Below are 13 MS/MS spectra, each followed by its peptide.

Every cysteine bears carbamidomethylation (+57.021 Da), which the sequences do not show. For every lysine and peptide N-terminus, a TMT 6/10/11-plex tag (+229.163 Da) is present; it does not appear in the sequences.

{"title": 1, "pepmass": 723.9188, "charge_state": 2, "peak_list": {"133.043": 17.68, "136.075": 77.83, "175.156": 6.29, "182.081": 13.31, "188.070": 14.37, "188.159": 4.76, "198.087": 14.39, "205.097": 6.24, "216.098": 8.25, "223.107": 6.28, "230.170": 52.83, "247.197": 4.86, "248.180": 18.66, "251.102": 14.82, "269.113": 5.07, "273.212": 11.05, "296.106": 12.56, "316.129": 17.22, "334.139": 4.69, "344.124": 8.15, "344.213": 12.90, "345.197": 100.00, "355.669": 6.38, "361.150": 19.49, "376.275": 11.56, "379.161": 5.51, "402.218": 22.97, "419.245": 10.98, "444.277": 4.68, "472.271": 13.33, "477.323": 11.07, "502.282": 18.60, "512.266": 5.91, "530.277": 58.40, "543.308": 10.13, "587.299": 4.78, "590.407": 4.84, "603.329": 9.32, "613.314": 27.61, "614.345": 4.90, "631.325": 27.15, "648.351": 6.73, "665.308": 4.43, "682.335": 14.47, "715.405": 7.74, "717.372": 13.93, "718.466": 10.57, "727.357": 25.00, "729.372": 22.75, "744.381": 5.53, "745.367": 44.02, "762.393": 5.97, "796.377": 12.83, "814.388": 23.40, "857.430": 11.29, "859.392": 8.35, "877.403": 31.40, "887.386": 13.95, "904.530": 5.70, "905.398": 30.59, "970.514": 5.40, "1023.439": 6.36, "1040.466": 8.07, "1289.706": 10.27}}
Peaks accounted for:
whole tag 230.170
b1 344.213
y1 376.275
a2 444.277
b2 472.271
y2 477.323
b3 543.308
y3 590.407
b4 614.345
p-NH3 2+ 715.405
y4 718.466
b5 729.372
b6 857.430
y6 904.530
b7 970.514
Candidates, best first:
* NQAADQITK, 0.90
Formula: C56[13C]8H109N15[15N]2O20 | Share of listed intensity explained: 18% | Backbone bonds with an ion: 8 of 8

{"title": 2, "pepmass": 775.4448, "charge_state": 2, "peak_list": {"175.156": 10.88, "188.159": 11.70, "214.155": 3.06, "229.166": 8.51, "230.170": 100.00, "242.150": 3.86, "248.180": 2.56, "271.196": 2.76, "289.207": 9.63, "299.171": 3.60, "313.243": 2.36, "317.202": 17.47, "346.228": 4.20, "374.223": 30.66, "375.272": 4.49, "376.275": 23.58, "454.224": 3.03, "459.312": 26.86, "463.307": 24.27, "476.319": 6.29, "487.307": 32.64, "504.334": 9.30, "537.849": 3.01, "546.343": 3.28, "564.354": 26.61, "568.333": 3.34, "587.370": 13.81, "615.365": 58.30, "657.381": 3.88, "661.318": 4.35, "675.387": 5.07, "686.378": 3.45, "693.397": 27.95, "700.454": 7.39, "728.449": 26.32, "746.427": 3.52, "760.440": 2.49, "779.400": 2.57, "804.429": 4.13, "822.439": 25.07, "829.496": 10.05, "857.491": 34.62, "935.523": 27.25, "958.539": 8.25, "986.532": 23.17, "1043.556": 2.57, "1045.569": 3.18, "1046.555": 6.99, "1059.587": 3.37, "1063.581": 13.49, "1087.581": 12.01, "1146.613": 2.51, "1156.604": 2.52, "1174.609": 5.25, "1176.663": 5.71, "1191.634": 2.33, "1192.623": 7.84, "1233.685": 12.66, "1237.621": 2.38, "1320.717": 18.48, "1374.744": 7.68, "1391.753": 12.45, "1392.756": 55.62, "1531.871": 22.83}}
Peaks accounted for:
LQ-CO internal 214.155
whole tag 230.170
LQ internal 242.150
a1 289.207
GLQ internal 299.171
b1 317.202
a2 346.228
b2 374.223
y1 376.275
a3 459.312
y2 463.307
b3 487.307
y3-H2O 546.343
y3 564.354
a4 587.370
b4 615.365
y4-H2O 675.387
y4 693.397
a5 700.454
b5 728.449
y5-H2O 804.429
y5 822.439
a6 829.496
b6 857.491
y6 935.523
a7 958.539
b7 986.532
y7-H2O 1045.569
y7-NH3 1046.555
a8 1059.587
y7 1063.581
b8 1087.581
a9 1146.613
b9-H2O 1156.604
b9 1174.609
y8 1176.663
y9 1233.685
Candidates, best first:
* SGLQLEETSK, 0.99
Formula: C61[13C]8H118N14[15N]2O23 | Share of listed intensity explained: 75% | Backbone bonds with an ion: 9 of 9

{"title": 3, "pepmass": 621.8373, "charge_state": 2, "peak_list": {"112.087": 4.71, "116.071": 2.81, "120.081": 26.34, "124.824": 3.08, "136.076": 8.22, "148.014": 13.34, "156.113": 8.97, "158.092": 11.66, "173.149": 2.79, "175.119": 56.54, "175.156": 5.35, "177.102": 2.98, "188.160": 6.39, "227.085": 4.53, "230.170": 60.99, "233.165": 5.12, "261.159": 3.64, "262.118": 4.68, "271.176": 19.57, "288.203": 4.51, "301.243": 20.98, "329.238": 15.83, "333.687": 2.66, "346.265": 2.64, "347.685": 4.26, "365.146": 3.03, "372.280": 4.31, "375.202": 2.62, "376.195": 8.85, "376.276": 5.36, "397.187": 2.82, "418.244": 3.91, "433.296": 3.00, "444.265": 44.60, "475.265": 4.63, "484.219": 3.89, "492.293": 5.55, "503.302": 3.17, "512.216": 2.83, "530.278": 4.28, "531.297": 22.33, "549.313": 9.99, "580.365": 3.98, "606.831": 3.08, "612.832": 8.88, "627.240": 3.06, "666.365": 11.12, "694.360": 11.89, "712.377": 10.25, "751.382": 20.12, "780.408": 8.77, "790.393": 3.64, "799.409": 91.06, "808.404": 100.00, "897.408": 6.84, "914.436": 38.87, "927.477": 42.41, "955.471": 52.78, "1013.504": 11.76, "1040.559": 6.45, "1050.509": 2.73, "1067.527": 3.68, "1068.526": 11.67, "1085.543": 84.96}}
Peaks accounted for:
imm R-NH3 112.087
imm F 120.081
imm Y 136.076
y1-NH3 158.092
y1 175.119
whole tag 230.170
FL-CO internal 233.165
FL internal 261.159
GGF internal 262.118
y2-NH3 271.176
y2 288.203
a1 301.243
b1 329.238
SYGG internal 365.146
GGFL internal 375.202
y3-NH3 418.244
b2 444.265
y4-NH3 475.265
y4 492.293
a3 503.302
b3 531.297
y5 549.313
p-H2O 2+ 612.832
a4 666.365
b4 694.360
y6 712.377
b5 751.382
a6 780.408
b6-H2O 790.393
y7 799.409
b6 808.404
y8-NH3 897.408
y8 914.436
a7 927.477
b7 955.471
Candidates, best first:
* VDSYGGFLR, 0.99
Formula: C54[13C]4H88N13[15N]O16 | Share of listed intensity explained: 77% | Backbone bonds with an ion: 8 of 8

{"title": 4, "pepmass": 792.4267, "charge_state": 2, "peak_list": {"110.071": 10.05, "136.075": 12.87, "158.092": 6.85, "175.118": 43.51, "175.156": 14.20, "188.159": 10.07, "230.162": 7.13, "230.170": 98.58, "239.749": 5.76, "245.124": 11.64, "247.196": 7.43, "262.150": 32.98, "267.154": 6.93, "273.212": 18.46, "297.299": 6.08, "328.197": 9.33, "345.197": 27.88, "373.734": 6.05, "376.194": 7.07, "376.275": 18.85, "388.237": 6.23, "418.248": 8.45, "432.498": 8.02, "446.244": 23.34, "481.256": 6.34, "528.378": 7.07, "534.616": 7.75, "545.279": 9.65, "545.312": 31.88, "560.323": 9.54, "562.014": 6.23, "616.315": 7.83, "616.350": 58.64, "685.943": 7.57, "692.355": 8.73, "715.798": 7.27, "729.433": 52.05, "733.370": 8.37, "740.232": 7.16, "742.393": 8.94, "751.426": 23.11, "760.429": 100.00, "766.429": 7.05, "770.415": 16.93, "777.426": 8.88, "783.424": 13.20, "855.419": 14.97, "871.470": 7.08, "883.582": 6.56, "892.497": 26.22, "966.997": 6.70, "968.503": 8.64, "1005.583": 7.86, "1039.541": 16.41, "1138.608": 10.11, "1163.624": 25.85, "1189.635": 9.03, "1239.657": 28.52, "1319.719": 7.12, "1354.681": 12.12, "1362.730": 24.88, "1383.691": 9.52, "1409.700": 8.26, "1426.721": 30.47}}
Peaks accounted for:
imm Y 136.075
y1-NH3 158.092
y1 175.118
whole tag 230.170
y2-NH3 245.124
y2 262.150
b1 345.197
a2 418.248
b2 446.244
b3 545.312
b4 616.350
y6 692.355
b5 729.433
p-H2O 2+ 783.424
y7 855.419
b6 892.497
y8 968.503
b7 1005.583
y9 1039.541
y10 1138.608
y11 1239.657
Candidates, best first:
* DTVAIYLTSESR, 0.99
Formula: C66[13C]4H115N16[15N]O24 | Share of listed intensity explained: 50% | Backbone bonds with an ion: 9 of 11

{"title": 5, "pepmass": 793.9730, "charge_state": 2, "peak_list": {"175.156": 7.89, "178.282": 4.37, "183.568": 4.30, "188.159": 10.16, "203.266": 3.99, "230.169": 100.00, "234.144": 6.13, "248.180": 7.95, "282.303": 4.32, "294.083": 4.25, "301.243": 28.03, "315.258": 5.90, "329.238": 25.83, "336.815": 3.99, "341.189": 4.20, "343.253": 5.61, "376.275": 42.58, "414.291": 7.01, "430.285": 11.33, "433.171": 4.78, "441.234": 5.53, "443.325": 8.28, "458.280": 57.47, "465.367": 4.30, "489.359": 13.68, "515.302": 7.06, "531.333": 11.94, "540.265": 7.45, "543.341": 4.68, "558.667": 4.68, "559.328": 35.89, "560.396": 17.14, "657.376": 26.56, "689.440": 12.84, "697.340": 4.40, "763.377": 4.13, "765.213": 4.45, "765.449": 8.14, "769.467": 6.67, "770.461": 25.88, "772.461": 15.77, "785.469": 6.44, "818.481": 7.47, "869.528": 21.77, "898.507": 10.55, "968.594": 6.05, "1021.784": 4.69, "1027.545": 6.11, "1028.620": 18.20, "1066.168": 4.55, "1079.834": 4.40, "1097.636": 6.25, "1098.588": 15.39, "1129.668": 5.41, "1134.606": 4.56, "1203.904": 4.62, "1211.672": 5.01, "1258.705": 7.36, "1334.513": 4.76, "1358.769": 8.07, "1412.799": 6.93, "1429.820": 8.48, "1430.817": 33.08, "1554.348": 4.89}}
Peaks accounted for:
whole tag 230.169
a1 301.243
b1 329.238
y1 376.275
a2 430.285
ETPL internal 441.234
b2 458.280
y2 489.359
a3 531.333
PLEEA internal 540.265
b3 559.328
y3 560.396
y4 689.440
b5 769.467
y5 818.481
b6 898.507
b7 1027.545
y7 1028.620
b8 1098.588
y8 1129.668
b9 1211.672
y9 1258.705
Candidates, best first:
* VETPLEEAIK, 0.99
Formula: C66[13C]8H125N13[15N]2O22 | Share of listed intensity explained: 58% | Backbone bonds with an ion: 8 of 9

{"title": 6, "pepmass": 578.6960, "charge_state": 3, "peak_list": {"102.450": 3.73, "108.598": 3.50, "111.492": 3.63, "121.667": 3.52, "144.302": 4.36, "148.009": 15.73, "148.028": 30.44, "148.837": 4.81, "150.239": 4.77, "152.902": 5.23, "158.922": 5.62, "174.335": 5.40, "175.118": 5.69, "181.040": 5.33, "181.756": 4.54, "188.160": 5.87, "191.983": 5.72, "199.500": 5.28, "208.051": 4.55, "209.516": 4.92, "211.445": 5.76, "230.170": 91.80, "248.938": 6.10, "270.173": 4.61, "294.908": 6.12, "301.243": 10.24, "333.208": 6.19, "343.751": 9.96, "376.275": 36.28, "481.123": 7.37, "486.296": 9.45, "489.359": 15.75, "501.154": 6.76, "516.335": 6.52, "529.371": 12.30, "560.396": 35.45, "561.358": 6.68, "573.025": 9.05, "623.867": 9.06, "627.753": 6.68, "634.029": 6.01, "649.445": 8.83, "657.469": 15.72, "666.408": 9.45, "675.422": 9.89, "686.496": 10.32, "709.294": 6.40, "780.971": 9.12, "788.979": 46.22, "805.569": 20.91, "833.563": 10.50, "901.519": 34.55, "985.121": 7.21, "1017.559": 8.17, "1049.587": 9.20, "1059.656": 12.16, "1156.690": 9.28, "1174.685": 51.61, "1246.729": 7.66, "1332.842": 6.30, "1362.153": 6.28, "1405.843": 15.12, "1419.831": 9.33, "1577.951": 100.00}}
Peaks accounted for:
whole tag 230.170
a1 301.243
b2 2+ 343.751
y1 376.275
y2 489.359
y3 560.396
p-NH3 3+ 573.025
y4 675.422
b2 686.496
a3 805.569
b3 833.563
y6 901.519
b5 1059.656
b6 1174.685
y8 1405.843
Candidates, best first:
* VKFPEDALK, 0.99
Formula: C73[13C]12H139N14[15N]3O20 | Share of listed intensity explained: 43% | Backbone bonds with an ion: 7 of 8

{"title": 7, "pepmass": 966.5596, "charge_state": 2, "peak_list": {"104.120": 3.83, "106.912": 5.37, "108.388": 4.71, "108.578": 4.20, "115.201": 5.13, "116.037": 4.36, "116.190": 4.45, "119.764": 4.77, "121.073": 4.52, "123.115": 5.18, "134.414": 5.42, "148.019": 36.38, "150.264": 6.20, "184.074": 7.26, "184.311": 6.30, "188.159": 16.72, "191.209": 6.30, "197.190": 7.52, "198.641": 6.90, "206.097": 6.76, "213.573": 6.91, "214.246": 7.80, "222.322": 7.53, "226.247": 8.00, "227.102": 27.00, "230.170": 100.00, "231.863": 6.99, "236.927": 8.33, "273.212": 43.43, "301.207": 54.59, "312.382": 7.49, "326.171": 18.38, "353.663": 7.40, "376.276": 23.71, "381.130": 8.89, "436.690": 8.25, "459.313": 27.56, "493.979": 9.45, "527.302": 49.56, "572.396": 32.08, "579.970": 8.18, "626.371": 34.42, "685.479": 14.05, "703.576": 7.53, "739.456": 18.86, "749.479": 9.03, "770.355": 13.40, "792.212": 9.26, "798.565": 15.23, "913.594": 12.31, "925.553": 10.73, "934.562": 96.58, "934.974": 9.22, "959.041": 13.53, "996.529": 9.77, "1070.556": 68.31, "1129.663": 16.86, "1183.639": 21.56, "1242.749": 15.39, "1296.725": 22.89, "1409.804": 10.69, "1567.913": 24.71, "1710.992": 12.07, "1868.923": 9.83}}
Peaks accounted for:
whole tag 230.170
a1 273.212
b1 301.207
PEV internal 326.171
y1 376.276
y2-CH4SO 459.313
b3 527.302
y3-CH4SO 572.396
b4 626.371
y4-CH4SO 685.479
b5 739.456
y4 749.479
y5-CH4SO 798.565
y6-CH4SO 913.594
p-CH4SO 2+ 934.562
b8 1070.556
y8-CH4SO 1129.663
b9 1183.639
y9-CH4SO 1242.749
b10 1296.725
b11 1409.804
y12-CH4SO 1567.913
Candidates, best first:
* APEVLSEDILLM(+15.99)K, 0.99
Formula: C81[13C]8H152N16[15N]2O26S | Share of listed intensity explained: 66% | Backbone bonds with an ion: 9 of 12

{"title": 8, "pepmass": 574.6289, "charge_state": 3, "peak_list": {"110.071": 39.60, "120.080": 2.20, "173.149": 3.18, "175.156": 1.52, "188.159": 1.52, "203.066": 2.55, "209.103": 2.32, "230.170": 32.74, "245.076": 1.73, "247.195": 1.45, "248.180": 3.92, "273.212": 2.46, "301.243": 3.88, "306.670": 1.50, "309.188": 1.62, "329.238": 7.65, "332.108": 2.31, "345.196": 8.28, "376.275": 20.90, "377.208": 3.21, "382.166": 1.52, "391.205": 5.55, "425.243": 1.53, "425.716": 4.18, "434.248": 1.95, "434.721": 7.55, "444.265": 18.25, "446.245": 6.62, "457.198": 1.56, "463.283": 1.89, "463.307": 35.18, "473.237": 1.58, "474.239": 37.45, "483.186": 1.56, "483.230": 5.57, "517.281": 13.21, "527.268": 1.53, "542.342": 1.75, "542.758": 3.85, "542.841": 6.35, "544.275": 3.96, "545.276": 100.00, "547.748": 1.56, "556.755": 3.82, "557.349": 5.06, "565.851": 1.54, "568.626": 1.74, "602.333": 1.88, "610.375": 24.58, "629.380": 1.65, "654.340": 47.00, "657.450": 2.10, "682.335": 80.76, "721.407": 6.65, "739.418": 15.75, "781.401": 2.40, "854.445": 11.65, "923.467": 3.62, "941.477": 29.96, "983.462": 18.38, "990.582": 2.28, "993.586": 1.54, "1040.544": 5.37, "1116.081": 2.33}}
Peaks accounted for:
imm H 110.071
imm F 120.080
SD internal 203.066
AH internal 209.103
whole tag 230.170
DE internal 245.076
SDE internal 332.108
b1 345.196
y1 376.275
b5 2+ 391.205
b6-H2O 2+ 425.716
b6 2+ 434.721
a2 446.245
y2 463.307
b2 474.239
b7-H2O 2+ 483.230
a3 517.281
b3-H2O 527.268
b3 545.276
b8-H2O 2+ 547.748
b8 2+ 556.755
p-H2O 3+ 568.626
y3 610.375
a4 654.340
b4 682.335
y4-H2O 721.407
y4 739.418
b5 781.401
y5 854.445
y6-H2O 923.467
y6 941.477
b7 983.462
y7 1040.544
Candidates, best first:
* DEAHVSDEFSK, 0.99
Formula: C69[13C]8H118N16[15N]2O26 | Share of listed intensity explained: 86% | Backbone bonds with an ion: 10 of 10

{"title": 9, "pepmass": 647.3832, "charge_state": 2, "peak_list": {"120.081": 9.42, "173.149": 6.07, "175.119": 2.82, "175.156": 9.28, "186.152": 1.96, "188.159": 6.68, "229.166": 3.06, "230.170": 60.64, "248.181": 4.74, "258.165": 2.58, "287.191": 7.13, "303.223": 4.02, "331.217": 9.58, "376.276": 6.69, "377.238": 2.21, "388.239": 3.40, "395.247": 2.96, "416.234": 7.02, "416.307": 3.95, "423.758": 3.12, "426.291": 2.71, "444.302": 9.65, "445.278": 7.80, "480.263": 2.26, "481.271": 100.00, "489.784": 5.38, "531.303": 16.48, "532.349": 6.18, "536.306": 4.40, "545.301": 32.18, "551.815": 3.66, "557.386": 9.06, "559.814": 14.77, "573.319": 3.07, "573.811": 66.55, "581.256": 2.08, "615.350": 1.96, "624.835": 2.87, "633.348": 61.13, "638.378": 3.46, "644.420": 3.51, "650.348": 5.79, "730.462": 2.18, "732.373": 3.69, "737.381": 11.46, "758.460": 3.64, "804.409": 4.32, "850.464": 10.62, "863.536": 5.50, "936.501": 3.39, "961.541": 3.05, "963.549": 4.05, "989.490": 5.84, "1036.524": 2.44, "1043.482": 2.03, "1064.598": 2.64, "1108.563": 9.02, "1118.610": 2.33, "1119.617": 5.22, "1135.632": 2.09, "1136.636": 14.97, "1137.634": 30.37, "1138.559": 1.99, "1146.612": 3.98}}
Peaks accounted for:
whole tag 230.170
a1 303.223
b1 331.217
y1 376.276
a2 416.307
b2-H2O 426.291
b2 444.302
y2 536.306
b3 557.386
p-H2O 2+ 638.378
b4 644.420
y3 650.348
a5 730.462
y4 737.381
b5 758.460
y5 850.464
y6 963.549
Candidates, best first:
* TLLSNCK, 0.90
Formula: C50[13C]8H102N12[15N]2O16S | Share of listed intensity explained: 24% | Backbone bonds with an ion: 6 of 6

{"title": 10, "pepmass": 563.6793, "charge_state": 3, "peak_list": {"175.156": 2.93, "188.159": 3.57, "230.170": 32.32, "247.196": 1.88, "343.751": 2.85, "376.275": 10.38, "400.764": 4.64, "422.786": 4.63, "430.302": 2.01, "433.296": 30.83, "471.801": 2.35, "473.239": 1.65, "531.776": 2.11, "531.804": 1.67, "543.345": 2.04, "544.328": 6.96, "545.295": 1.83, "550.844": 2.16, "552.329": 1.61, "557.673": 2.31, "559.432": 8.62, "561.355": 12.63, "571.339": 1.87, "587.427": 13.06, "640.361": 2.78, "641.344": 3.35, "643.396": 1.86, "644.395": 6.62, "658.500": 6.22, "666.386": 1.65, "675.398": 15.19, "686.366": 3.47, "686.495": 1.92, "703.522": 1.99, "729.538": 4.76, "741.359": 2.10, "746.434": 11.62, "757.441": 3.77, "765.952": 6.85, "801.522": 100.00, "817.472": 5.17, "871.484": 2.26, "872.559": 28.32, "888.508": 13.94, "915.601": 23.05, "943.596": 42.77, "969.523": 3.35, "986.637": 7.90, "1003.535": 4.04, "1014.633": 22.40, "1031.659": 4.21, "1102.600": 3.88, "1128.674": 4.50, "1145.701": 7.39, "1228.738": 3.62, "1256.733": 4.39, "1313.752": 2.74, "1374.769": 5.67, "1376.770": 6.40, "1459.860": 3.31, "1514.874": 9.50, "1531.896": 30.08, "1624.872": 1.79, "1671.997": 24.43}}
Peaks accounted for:
whole tag 230.170
b2 2+ 343.751
y1 376.275
y2 433.296
y3-H2O 543.345
y3-NH3 544.328
p-H2O 3+ 557.673
a1 559.432
y3 561.355
b1 587.427
a2 658.500
y4 675.398
b2 686.495
y5 746.434
b3 801.522
y6 817.472
y7-NH3 871.484
b4 872.559
y7 888.508
a5 915.601
b5 943.596
a6 986.637
y8 1003.535
b6 1014.633
y9 1102.600
b7 1128.674
a8 1228.738
b8 1256.733
b9 1313.752
Candidates, best first:
* KVDAAANQGK, 0.99
Formula: C65[13C]12H132N17[15N]3O21 | Share of listed intensity explained: 71% | Backbone bonds with an ion: 9 of 9

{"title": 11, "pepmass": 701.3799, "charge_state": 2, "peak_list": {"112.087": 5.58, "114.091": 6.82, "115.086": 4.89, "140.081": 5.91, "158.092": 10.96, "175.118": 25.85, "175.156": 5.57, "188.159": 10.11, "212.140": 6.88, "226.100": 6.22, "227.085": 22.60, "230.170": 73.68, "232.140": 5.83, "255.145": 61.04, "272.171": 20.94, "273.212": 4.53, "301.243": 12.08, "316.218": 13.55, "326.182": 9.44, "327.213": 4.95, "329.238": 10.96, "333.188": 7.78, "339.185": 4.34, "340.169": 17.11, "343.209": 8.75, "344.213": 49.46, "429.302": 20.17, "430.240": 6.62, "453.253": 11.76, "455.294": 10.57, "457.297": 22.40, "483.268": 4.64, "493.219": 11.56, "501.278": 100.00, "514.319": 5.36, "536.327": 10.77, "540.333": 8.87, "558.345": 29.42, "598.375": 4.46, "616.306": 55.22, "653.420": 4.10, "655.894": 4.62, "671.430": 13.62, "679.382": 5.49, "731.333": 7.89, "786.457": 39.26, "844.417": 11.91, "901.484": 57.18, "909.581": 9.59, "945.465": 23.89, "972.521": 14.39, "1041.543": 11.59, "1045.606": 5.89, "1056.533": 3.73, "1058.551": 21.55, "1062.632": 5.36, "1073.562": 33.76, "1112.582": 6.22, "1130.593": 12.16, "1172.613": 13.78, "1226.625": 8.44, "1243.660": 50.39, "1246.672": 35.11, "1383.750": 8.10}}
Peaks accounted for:
imm R-NH3 112.087
y1-NH3 158.092
y1 175.118
whole tag 230.170
y2-NH3 255.145
y2 272.171
a1 316.218
y3-NH3 326.182
y3 343.209
b1 344.213
a2 429.302
y4 430.240
b2 457.297
y5-H2O 483.268
y5 501.278
b3-H2O 540.333
b3 558.345
y6 616.306
b4-H2O 653.420
b4 671.430
y7 731.333
b5 786.457
y8 844.417
b6 901.484
y9 945.465
b7 972.521
b8-H2O 1041.543
y10 1058.551
b9-H2O 1112.582
b9 1130.593
Candidates, best first:
* NITLDDASAPR, 0.99
Formula: C56[13C]4H101N16[15N]O21 | Share of listed intensity explained: 67% | Backbone bonds with an ion: 10 of 10

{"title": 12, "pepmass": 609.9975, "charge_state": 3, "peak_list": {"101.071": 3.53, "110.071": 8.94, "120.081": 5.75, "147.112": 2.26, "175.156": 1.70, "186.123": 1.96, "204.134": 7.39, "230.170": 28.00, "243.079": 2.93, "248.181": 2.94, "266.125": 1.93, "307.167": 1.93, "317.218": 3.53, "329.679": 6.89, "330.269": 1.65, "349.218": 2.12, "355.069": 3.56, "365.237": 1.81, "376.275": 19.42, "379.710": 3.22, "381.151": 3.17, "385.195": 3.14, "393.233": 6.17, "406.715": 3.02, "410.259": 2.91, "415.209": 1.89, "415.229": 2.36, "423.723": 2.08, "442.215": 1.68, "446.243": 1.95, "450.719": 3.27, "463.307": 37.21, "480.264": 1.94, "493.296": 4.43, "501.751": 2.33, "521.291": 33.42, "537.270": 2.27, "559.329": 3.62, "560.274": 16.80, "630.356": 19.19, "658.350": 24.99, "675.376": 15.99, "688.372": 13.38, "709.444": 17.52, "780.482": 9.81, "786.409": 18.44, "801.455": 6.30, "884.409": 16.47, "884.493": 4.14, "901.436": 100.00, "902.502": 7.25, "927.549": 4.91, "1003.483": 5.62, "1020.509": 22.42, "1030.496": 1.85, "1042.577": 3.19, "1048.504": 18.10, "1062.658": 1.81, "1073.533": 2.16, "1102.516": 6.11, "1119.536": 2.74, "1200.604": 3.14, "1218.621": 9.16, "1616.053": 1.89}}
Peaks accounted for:
imm Q 101.071
imm H 110.071
imm F 120.081
whole tag 230.170
QH internal 266.125
b3 2+ 329.679
a1 365.237
y1 376.275
HQD internal 381.151
b4-NH3 2+ 385.195
b1 393.233
b5-H2O 2+ 442.215
y2 463.307
a2 493.296
b2 521.291
b7 2+ 560.274
a3 630.356
b3 658.350
y4 709.444
y5 780.482
b4 786.409
b5-NH3 884.409
b5 901.436
y6 927.549
a6 1020.509
b6-H2O 1030.496
y7 1042.577
b6 1048.504
b7-NH3 1102.516
b7 1119.536
b8-H2O 1200.604
Candidates, best first:
* YQHQDFAVFSK, 0.99
Formula: C80[13C]8H128N18[15N]2O22 | Share of listed intensity explained: 78% | Backbone bonds with an ion: 9 of 10

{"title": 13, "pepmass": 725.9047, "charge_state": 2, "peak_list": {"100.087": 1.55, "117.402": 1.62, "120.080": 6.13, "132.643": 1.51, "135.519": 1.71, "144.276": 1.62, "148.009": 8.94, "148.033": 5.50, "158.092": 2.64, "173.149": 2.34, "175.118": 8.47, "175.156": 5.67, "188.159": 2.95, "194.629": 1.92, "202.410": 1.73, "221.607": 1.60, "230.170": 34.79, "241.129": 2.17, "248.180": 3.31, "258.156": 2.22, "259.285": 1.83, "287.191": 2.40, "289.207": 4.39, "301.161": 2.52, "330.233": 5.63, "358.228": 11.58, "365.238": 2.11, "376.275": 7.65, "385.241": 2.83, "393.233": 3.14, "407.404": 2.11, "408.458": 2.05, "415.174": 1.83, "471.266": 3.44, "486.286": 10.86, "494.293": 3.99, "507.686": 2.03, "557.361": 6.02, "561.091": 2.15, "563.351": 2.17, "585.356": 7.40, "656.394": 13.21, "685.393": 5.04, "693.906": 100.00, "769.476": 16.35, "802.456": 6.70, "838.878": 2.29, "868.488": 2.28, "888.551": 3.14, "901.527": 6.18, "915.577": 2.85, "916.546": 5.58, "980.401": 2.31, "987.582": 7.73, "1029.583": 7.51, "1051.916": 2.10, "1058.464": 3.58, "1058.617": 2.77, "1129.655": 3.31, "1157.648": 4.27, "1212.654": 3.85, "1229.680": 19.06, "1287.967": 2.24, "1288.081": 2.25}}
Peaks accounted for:
imm F 120.080
y1-NH3 158.092
y1 175.118
whole tag 230.170
y2-CH4SO 258.156
a1 330.233
b1 358.228
y5-CH4SO 471.266
b2 486.286
a3 557.361
b3 585.356
b4 656.394
p-CH4SO 2+ 693.906
b5 769.476
y8-CH4SO 802.456
a6 888.551
y9-CH4SO 901.527
b6 916.546
b7 987.582
y10-CH4SO 1029.583
b8 1058.617
b9 1129.655
Candidates, best first:
* QQVALFAAAM(+15.99)R, 0.99
Formula: C61[13C]4H108N17[15N]O17S | Share of listed intensity explained: 66% | Backbone bonds with an ion: 10 of 10

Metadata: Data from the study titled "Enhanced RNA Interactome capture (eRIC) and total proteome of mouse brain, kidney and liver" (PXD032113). The origin of the sample is Mus musculus. Organ cryosections UV-crosslinked (254 nm) or not, lysed, poly(A) RNPs captured on LNA2.T beads and RNase-eluted; SP3 digestion, TMT10plex labelling, high-pH fractionation; nano-LC C18 on Orbitrap Fusion Lumos, positive DDA. The protein sample was treated with trypsin for digestion. Tandem mass spectra were obtained on Orbitrap Fusion Lumos.